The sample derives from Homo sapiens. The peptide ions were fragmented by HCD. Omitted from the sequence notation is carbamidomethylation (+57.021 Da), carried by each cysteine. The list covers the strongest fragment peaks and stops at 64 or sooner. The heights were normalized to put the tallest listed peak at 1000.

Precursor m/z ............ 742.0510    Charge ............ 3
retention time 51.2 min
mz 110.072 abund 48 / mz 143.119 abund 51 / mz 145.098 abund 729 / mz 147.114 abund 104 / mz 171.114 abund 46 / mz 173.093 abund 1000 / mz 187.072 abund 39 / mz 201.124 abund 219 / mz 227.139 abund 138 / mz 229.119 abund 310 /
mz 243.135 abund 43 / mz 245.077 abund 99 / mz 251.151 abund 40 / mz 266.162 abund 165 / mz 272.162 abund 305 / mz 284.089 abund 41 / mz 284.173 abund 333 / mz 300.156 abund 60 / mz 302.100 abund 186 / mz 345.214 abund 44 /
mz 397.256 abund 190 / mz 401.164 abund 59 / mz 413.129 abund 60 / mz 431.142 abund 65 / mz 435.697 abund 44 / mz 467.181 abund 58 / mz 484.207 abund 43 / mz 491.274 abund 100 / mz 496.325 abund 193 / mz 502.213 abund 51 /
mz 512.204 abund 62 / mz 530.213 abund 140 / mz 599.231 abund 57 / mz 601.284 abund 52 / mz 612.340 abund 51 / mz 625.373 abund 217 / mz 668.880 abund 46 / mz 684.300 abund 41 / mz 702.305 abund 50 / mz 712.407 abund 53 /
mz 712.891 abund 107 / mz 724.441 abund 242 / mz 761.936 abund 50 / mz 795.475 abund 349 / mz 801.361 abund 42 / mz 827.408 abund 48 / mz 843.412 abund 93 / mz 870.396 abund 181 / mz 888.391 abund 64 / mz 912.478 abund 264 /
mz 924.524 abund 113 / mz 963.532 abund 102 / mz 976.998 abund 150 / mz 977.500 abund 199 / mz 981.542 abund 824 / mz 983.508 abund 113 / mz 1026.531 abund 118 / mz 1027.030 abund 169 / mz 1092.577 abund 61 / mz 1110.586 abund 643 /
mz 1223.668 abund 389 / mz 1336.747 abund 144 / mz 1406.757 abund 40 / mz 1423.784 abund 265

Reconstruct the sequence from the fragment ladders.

The neutral mass is 2223.131 Da for the 3+ precursor at m/z 742.0510.

The y ions, taken from the C-terminus, build up from water plus a proton (19.018):
y1 147.114: +128.096 = K
y2 284.173: +137.059 = H
y3 397.256: +113.083 = L/I
y4 496.325: +99.069 = V
y5 625.373: +129.048 = E
y6 724.441: +99.068 = V
y7 795.475: +71.034 = A
y8 924.524: +129.049 = E
y9 981.542: +57.018 = G
y10 1110.586: +129.044 = E
y11 1223.668: +113.082 = L/I
y12 1336.747: +113.079 = L/I
y13 1423.784: +87.037 = S
Last y -> MH+ (whole peptide): 800.35 = an unresolved gap

With a proton (1.007) as the starting point, the b ladder from the N-terminus reads:
b2 173.093: +172.086 = a gap consistent with A + T
b3 272.162: +99.069 = V
b(n) 702.305: +430.143 = an unresolved gap
b(n) 801.361: +99.056 = V
b(n) 888.391: +87.030 = S

Sequence with mass gaps: {172.086}V{430.143}VSLLEGEAVEVLHK. L stands for leucine or isoleucine, which have the same mass.

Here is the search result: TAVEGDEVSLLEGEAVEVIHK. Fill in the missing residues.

Gap 172.086 -> TA (172.085)
Gap 430.143 -> EGDE (430.134)
Peptide mass: 2223.127 Da (calculated).

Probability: 0.99
Identified fragments:
| m/z | ion |
|---|---|
| 147.114 | y1 |
| 284.173 | y2 |
| 397.256 | y3 |
| 496.325 | y4 |
| 625.373 | y5 |
| 724.441 | y6 |
| 795.475 | y7 |
| 924.524 | y8 |
| 981.542 | y9 |
| 491.274 | y9 2+ |
| 1110.586 | y10 |
| 1223.668 | y11 |
| 612.340 | y11 2+ |
| 1336.747 | y12 |
| 668.880 | y12 2+ |
| 1423.784 | y13 |
| 712.407 | y13 2+ |
| 761.936 | y14 2+ |
| 912.478 | y17 2+ |
| 976.998 | y18 2+ |
| 1026.531 | y19 2+ |
| 173.093 | b2 |
| 272.162 | b3 |
| 702.305 | b7 |
| 801.361 | b8 |
| 888.391 | b9 |
| 266.162 | y2-H2O |
| 963.532 | y9-H2O |
| 1092.577 | y10-H2O |
| 1406.757 | y13-NH3 |
| 870.396 | b9-H2O |
| 145.098 | a2 |
| 143.119 | internal-AV-CO |
| 171.114 | internal-AV |
| 187.072 | internal-EG |
| 201.124 | internal-SL |
| 229.119 | internal-VE |
| 243.135 | internal-LE |
| 245.077 | internal-DE |
| 251.151 | internal-IH |
| 284.089 | internal-EGD-H2O |
| 300.156 | internal-AVE |
| 302.100 | internal-EGD |
| 431.142 | internal-EGDE |
| 110.072 | immonium H |
| 977.500 | y18 2+ isotope |
| 1027.030 | y19 2+ isotope |